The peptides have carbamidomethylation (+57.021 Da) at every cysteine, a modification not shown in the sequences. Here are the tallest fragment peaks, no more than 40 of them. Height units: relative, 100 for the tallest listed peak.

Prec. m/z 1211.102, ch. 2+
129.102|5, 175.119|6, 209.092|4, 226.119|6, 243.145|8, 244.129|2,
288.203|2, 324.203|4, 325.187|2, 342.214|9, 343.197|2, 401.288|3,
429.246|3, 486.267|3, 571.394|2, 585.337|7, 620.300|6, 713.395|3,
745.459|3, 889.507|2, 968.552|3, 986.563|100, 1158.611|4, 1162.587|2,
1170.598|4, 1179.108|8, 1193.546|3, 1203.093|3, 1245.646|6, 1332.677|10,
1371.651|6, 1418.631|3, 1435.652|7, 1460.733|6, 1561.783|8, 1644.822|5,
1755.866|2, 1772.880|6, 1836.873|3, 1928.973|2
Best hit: NKVSGVQM(ox)TQSSGDPGSSSGILIR
Estimated probability: 0.99
Molecular formula: C98H169N31O38S
Bonds covered: 18 of 23
Neutral mass: 2420.189 Da
Residues the ladder does not order: N1-K2, G13-D14, G16-S17, G20-I21
Assignments: 175.119 y1 | 226.119 b2-NH3 | 243.145 b2 | 244.129 int(VSG) | 288.203 y2 | 324.203 b3-H2O | 325.187 b3-NH3 | 342.214 b3 | 343.197 int(VSGV) | 401.288 y3 | 429.246 b4 | 486.267 b5 | 571.394 y5 | 585.337 b6 | 713.395 b7 | 745.459 y7 | 889.507 y9 | 968.552 y10-H2O | 986.563 y10 | 1158.611 y12 | 1179.108 p-CH4SO^2 | 1245.646 y13 | 1332.677 y14 | 1371.651 b14-CH4SO | 1418.631 b14-NH3 | 1435.652 b14 | 1460.733 y15 | 1561.783 y16 | 1644.822 y17-CH4SO | 1772.880 y18-CH4SO | 1836.873 y18 | 1928.973 y20-CH4SO

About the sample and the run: The sample under study is from Prevotella intermedia ATCC 25611 = DSM 20706. Conditions of this sample: strain: ATCC 25611; medium: brain-heart infusion and tryptic soy broth with hemin, vitamin K and cysteine; time: 24 h growth. Cleavage enzyme: trypsin. The instrument used was Orbitrap Fusion Lumos.